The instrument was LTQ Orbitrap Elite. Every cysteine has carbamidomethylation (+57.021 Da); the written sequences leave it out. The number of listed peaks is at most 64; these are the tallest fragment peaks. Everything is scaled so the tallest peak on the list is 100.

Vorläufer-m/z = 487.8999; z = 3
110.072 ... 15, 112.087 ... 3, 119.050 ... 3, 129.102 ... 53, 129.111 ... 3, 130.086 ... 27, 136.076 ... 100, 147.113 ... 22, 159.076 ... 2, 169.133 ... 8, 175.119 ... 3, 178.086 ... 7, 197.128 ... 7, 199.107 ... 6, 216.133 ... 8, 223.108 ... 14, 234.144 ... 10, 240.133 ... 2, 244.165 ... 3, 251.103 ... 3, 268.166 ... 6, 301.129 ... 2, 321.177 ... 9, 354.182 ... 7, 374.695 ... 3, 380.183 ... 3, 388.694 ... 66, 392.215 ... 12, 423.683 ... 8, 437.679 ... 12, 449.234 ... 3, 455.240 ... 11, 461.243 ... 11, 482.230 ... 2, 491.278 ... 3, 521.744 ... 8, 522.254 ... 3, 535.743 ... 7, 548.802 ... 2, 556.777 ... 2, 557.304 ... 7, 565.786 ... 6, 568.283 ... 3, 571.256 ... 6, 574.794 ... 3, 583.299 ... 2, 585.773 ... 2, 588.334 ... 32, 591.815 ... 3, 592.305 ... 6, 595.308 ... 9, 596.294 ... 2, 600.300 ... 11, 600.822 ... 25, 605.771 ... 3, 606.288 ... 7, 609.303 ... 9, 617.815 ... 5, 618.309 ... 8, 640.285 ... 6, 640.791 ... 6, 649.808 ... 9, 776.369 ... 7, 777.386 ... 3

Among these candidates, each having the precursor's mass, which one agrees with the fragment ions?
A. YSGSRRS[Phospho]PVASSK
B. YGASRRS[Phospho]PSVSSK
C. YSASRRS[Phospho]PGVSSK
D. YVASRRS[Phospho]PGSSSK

YSGSRRS[Phospho]PVASSK, candidate A.

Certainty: very likely
Other candidates: YSGS[Phospho]RRSPVASSK, long shot
Marked peaks, taking the likeliest candidate:
147.113  y1
234.144  y2
321.177  y3
392.215  y4
491.278  y5
588.334  y6
606.288  y11++
649.808  y12++
251.103  b2
354.182  b6++
437.679  b7++
535.743  b9++
571.256  b10++
129.102  y1-H2O
130.086  y1-NH3
216.133  y2-H2O
557.304  y11-H3PO4++
600.822  y12-H3PO4++
640.791  y12-H2O++
776.369  b7-H3PO4
388.694  b7-H3PO4++
565.786  b11-H3PO4++
605.771  b11-H2O++
609.303  b12-H3PO4++
223.108  a2
455.240  parent-H3PO4+++
482.230  parent-NH3+++
159.076  internal AS
169.133  internal PV-CO
197.128  internal PV
268.166  internal PVA
112.087  immonium R-NH3
129.111  immonium R
136.076  immonium Y